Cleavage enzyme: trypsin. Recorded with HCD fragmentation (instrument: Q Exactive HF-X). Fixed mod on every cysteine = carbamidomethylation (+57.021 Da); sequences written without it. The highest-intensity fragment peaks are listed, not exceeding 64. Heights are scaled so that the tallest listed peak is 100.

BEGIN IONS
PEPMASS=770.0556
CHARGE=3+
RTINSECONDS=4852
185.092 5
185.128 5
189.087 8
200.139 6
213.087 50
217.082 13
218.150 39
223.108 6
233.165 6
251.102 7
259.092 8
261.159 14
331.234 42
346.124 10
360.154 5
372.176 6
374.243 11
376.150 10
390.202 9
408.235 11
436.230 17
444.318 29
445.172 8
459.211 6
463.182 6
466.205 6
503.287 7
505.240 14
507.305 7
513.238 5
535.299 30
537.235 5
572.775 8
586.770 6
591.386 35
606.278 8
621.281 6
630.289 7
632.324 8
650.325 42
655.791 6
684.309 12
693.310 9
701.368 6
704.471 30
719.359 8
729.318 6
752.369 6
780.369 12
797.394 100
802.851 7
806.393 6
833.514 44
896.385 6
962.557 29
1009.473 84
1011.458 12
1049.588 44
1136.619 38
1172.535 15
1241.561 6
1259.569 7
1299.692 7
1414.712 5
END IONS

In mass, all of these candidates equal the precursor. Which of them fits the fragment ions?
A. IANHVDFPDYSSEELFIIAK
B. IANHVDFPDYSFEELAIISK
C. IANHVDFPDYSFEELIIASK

A

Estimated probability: 99%
Interpreted peaks: 797.394 is b7; 1009.473 is b9; 213.087 is int(PD); 1049.588 is y9; 833.514 is y7; 650.325 is b6; 331.234 is y3; 218.150 is y2; 1136.619 is y10; 591.386 is y5; 704.471 is y6; 535.299 is b5; 962.557 is y8; 444.318 is y4; 436.230 is b4; 1172.535 is b10; 261.159 is int(LF); 505.240 is b9(2+); 217.082 is int(SE); 780.369 is b7-NH3; 374.243 is int(LFI); 408.235 is a4; 346.124 is int(SEE); 376.150 is int(PDY); 390.202 is int(ELF); 189.087 is int(SE-CO); 259.092 is int(EE); 507.305 is a5; 630.289 is b11(2+); 802.851 is b14(2+); 503.287 is int(ELFI); 1299.692 is y11; 251.102 is int(YS); 1259.569 is b11; 233.165 is int(LF-CO); 459.211 is int(SEEL); 1241.561 is b11-H2O; 223.108 is int(YS-CO); 200.139 is y2-H2O; 586.770 is b10(2+); 463.182 is int(PDYS); 621.281 is b11-H2O(2+); 729.318 is b13-H2O(2+); 372.176 is int(EEL); 466.205 is int(NHVD); 185.128 is b2; 1414.712 is y12; 360.154 is int(DFP); 185.092 is int(PD-CO)